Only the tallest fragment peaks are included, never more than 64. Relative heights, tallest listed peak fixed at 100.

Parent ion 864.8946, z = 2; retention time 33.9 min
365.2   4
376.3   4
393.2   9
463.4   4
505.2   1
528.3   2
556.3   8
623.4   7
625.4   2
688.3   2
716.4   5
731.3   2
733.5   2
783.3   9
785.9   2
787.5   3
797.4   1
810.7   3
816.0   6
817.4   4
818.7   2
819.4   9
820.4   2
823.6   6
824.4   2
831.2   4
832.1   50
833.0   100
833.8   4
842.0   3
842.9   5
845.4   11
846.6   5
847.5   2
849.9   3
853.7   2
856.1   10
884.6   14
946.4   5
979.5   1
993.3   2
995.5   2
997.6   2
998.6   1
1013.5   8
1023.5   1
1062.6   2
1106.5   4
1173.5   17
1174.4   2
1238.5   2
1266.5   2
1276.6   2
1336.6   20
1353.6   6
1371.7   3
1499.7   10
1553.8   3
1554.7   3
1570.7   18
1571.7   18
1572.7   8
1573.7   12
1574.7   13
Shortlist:
1. [TMT6plex]-YYC[Carbamidomethyl]ETC[Carbamidomethyl]C[Carbamidomethyl]SK[TMT6plex] (confidence 99%)
Modified residues: a TMT 6/10/11-plex tag on the N-terminus, carbamidomethylation on C3, carbamidomethylation on C6, carbamidomethylation on C7 and a TMT 6/10/11-plex tag on K9; Calculated mass: 1727.7723 Da; Precursor error: +1.4 ppm; Explained intensity: 34%; Backbone bonds with an ion: 8 of 8; Precursor neutral mass: 1727.775 Da; Order not fixed by the main ion series: none
Annotation: y1 = 376.3 | y2 = 463.4 | y3 = 623.4 | y4 = 783.3 | y5 = 884.6 | y6 = 1013.5 | y7 = 1173.5 | y8 = 1336.6 | b1 = 393.2 | b2 = 556.3 | b3 = 716.4 | b4 = 845.4 | b5 = 946.4 | b6 = 1106.5 | b7 = 1266.5 | b8 = 1353.6 | y6-H2O = 995.5 | a1 = 365.2 | a2 = 528.3 | a4 = 817.4 | a7 = 1238.5 | precursor-H2O++ = 856.1 | b4 M+1 = 846.6 | y7 M+1 = 1174.4

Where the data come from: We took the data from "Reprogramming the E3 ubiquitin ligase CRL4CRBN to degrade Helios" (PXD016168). Organism of origin: Homo sapiens. Recorded for this sample: run type: fraction series; strain: Jurkat; material: cells; health: T-cell acute lymphoblastic leukemia cell line; time: 4 hours; tmt channels: vehicle (DMSO) x3, ALV1 1 µM, ALV2 1 µM; fraction: 16. The enzyme used for digestion was trypsin. Fragmentation: CID; instrument: Orbitrap Fusion Lumos. MS2 resolution: low (0.5 m/z tolerance).